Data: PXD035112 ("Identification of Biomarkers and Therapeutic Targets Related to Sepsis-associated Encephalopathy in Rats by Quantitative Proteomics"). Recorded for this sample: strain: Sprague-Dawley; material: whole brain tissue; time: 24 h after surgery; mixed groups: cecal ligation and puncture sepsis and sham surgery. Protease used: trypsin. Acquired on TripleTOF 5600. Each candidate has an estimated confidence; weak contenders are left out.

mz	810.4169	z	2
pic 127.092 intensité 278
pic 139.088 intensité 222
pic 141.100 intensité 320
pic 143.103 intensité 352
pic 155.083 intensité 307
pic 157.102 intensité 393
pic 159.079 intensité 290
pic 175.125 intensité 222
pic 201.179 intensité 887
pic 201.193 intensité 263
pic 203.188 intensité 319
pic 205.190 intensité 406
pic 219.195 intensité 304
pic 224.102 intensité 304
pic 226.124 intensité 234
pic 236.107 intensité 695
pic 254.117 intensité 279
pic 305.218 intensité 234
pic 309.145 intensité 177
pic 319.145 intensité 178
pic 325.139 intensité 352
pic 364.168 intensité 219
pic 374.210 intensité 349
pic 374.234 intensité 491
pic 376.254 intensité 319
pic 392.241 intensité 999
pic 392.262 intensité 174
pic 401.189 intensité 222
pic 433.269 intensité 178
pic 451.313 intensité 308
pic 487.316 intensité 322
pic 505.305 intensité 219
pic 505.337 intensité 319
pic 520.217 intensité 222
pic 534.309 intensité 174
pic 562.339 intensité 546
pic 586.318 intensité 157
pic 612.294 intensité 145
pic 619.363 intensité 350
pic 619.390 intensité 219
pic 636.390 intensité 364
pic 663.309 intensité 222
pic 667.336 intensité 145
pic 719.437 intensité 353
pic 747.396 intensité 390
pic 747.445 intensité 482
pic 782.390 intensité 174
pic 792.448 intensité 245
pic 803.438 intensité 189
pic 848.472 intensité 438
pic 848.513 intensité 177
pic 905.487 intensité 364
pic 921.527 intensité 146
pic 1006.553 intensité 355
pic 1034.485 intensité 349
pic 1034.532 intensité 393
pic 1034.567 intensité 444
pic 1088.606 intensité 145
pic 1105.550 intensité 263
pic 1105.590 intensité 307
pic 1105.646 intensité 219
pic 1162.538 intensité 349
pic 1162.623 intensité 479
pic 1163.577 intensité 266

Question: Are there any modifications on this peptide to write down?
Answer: Yes, the peptide has an iTRAQ 8-plex tag on the N-terminus.

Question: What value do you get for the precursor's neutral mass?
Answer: 1618.819 Da, obtained as 2 × (m/z − 1.00728).

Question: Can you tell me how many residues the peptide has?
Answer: 15 residues.

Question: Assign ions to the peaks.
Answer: 392.24 (b1), 487.32 (b2-H2O), 505.34 (b2), 562.34 (b3), 619.36 (b4), 747.45 (b5), 848.47 (b6), 905.49 (b7), 1034.53 (b8), 1105.59 (b9), 1162.62 (b10)

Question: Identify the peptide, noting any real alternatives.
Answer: [iTRAQ8plex]-SLGGQTGEAGPSSAP
Probability: 99%

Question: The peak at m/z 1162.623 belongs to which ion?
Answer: The ion b10 gives the peak at m/z 1162.623; it corresponds to the first 10 residues (SLGGQTGEAG), charge 1+.